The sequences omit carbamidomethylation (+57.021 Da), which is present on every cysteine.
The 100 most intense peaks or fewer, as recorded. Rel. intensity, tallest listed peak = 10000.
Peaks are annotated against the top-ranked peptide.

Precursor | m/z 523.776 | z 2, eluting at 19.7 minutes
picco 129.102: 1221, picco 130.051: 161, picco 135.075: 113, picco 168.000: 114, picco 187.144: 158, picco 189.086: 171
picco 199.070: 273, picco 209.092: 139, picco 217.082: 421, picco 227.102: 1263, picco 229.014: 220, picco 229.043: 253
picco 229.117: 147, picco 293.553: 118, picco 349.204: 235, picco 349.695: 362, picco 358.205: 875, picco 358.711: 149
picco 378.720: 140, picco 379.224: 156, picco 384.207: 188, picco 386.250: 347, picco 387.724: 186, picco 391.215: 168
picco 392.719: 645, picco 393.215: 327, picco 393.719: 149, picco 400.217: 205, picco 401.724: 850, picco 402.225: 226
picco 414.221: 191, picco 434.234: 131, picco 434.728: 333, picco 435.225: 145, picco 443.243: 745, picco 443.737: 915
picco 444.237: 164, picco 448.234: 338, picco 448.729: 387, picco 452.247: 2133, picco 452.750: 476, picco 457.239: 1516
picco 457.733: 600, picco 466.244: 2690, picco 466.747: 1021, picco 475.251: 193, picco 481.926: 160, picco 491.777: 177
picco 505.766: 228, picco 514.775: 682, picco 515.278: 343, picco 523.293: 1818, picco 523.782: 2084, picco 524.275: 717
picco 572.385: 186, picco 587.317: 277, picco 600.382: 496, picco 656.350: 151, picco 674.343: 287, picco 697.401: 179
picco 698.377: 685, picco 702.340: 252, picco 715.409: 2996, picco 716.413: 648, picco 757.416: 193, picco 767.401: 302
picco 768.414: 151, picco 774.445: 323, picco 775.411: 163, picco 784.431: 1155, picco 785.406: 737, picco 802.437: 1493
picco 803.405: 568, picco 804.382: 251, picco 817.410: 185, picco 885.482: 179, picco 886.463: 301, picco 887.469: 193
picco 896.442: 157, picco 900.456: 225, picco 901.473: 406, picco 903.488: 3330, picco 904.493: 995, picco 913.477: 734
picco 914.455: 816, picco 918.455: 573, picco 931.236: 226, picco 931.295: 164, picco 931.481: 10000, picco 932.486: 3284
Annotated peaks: y7 817.41; y8 918.46; b3 386.25; b5 600.38; b6 715.41; b6^2 358.21; b7 802.44; b7^2 401.72; b8 931.48; b8^2 466.24; y2-H2O 227.10; b6-H2O 697.40; b6-NH3 698.38; b6-H2O^2 349.20; b6-NH3^2 349.70; b7-H2O 784.43; b7-NH3 785.41; b7-H2O^2 392.72; b7-NH3^2 393.22; b8-H2O 913.48; b8-NH3 914.46; b8-H2O^2 457.24; b8-NH3^2 457.73; a5 572.39; a7 774.45; a8 903.49; parent-H2O^2 514.78; int. SE-CO 189.09; int. SE-H2O 199.07; int. SE 217.08; int. LD 229.12; b7-NH3^2 isotope 393.72; b7^2 isotope 402.23; b8^2 isotope 466.75; parent-H2O^2 isotope 515.28; b6 isotope 716.41; a8 isotope 904.49; b8 isotope 932.49
Best candidate: KTRTLDSEP (0.99)
PTMs: none; Formula: C43H75N13O17; Calculated monoisotopic mass: 1045.5404 Da; Intensity explained: 68%; Cleavages seen: 7 of 8; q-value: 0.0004; Taxon: Homo sapiens; Stretches of unproven order: T4-L5

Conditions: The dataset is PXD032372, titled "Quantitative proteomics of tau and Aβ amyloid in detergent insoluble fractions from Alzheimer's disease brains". Sample origin: Homo sapiens. The sample: material: frontal cortex; clinical group: Alzheimer's disease. Enzyme: Lys-N. These are HCD spectra acquired on Orbitrap Eclipse.